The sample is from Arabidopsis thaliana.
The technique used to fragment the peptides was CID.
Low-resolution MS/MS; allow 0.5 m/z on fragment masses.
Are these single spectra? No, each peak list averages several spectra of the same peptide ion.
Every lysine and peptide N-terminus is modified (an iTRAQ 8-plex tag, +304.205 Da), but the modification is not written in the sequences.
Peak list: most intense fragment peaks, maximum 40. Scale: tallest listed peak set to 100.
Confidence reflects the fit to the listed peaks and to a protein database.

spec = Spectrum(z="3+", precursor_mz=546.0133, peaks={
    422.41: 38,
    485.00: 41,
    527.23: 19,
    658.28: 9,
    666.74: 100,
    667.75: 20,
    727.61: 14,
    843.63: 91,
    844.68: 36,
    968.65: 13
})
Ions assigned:
b5^2+	422.41
b7-18^2+	527.23
b5	843.63
b5 isotope	844.68
Interpretation: AIILQIDNK
Confidence: tentative